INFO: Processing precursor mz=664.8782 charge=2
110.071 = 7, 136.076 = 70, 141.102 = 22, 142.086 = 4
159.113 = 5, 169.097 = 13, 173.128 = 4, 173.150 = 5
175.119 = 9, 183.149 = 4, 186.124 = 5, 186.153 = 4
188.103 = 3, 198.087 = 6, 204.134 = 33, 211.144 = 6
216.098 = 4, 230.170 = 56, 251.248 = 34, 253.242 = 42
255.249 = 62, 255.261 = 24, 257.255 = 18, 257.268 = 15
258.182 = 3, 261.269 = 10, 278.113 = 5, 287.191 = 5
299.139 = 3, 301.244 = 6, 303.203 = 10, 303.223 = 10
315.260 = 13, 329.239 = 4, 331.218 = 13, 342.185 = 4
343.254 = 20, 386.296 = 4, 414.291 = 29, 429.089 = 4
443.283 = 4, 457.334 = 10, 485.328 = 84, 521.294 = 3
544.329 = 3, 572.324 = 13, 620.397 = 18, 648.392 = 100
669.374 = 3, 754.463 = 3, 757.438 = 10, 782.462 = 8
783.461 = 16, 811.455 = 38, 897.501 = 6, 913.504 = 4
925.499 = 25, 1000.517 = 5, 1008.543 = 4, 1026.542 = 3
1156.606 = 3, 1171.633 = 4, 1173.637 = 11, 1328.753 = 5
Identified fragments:
ion	m/z
y1 +R	175.119
y7	757.438
y9 +NE	1000.517
b1 +(tmt)-V	329.239
b2 +N	443.283
b3 +E	572.324
b4 +P	669.374
b5 +I	782.462
b6 +M	913.504
a1	301.244
a3	544.329
a5	754.463
prec	1328.753
whole tag	230.170
Proposed sequence: (tmt)-VNEPIMVAAR
Assignment confidence: 0.90
PTMs: a TMT 6/10/11-plex tag on the N-terminus
Theoretical neutral mass: 1327.7485 Da
Mass error: -5.0 ppm
Bond coverage: 7 of 9
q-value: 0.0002
Protein match: Vinculin (A0A3Q2EI91)
Position in protein: 894-903
Taxon: Cyprinodon variegatus
Neutral mass: 1327.742 Da
Stretches of unproven order: V7-A9

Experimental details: Sample species: Cyprinodon variegatus. The study asks how the synthetic estrogen ethinyl estradiol changes the liver proteome of adult male sheepshead minnow. Fish were exposed to 100 ng/L ethinyl estradiol or a DMSO solvent control for 7 days. Five pools per treatment, each of three fish, were labelled in one TMT10-plex set and split into 8 fractions. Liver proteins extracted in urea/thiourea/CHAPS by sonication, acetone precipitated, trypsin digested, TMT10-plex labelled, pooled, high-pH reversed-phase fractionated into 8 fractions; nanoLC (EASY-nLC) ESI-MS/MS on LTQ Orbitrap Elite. Sample conditions: run type: fraction series; material: liver; sex: male; TMT mix: 5 ethinyl estradiol 100 ng/L pools and 5 solvent control (DMSO) pools; time: 7 days exposure. The sample was digested using trypsin. The instrument in this experiment was LTQ Orbitrap Elite.